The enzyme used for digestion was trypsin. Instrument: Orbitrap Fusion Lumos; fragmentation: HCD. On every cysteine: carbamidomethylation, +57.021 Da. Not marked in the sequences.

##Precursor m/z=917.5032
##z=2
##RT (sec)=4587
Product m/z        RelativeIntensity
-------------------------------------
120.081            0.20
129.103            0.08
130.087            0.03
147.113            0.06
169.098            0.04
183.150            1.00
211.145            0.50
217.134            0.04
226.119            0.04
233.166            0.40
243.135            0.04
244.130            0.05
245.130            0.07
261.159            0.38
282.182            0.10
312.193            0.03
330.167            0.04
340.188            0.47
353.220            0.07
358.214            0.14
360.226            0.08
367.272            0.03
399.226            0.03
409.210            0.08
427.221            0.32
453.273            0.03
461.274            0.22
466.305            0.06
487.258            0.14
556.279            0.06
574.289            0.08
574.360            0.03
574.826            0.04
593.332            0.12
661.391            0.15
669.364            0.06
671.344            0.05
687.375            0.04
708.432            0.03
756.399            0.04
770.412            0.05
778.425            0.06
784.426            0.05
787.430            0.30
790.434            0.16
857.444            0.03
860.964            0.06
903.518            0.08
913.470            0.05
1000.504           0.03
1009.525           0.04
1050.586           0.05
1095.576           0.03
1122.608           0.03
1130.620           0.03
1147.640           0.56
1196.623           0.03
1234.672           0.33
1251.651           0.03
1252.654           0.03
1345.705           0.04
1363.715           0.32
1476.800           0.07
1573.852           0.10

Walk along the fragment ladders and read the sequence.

The 2+ precursor at m/z 917.5032 corresponds to a neutral mass of 1832.992 Da.

The y ions, taken from the C-terminus, build up from water plus a proton (19.018):
y1 147.113: +128.095 = K
y3 360.226: +213.113 = possibly G + R, or N + V
y4 461.274: +101.048 = T
y5 574.360: +113.086 = L/I
y6 661.391: +87.031 = S
y7 790.434: +129.043 = E
y8 903.518: +113.084 = L/I
y9 1050.586: +147.068 = F
y10 1147.640: +97.054 = P
y11 1234.672: +87.032 = S
y12 1363.715: +129.043 = E
y13 1476.800: +113.085 = L/I
Last y ion to whole peptide (MH+): 357.20 = a gap (residues unknown)

Take a proton (1.007) as the start and read the b series from the N-terminus:
b2 261.159: +260.152 = possibly F + L/I
b3 358.214: +97.055 = P
b? 687.375: +329.161 = a gap (residues unknown)
b? 784.426: +97.051 = P
b? 1573.852: +789.426 = a gap (residues unknown)
Final b -> MH+ less water: 242.14 = possibly E + L/I, or K + N

Between the cleavages of b 1573.852 and y 360.226, by the precursor mass: 99.07 = V
Between the cleavages of b 1573.852 and y 147.113, by the precursor mass: 114.04 = N

The steps fix (260.152 Da)PLESPFLESLTVNK, where a mass stands for residues that they leave open. Any L could be I.

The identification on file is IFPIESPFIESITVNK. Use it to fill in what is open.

IF accounts for the 260.152 gap (calc. 260.152).
The whole peptide comes to 1832.992 Da, against 1832.992 measured.

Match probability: 99%
Matched peaks: imm F (120.081); y1-H2O (129.103); y1-NH3 (130.087); y1 (147.113); PI-CO internal (183.150); PI internal (211.145); FP-CO internal (217.134); a2 (233.166); IE internal (243.135); y2-NH3 (244.130); FP internal (245.130); b2 (261.159); IES internal (330.167); PIE internal (340.188); b3 (358.214); y3 (360.226); PIES internal (427.221); y4 (461.274); FPIE internal (487.258); PFIES internal (574.289); y5 (574.360); y6 (661.391); b6-H2O (669.364); PIESPF internal (671.344); b6 (687.375); y14-H2O++ (778.425); b7 (784.426); y14++ (787.430); y7 (790.434); y15++ (860.964); y8 (903.518); y9 (1050.586); y10-NH3 (1130.620); y10 (1147.640); y11 (1234.672); y12-H2O (1345.705); y12 (1363.715); y13 (1476.800); b14 (1573.852)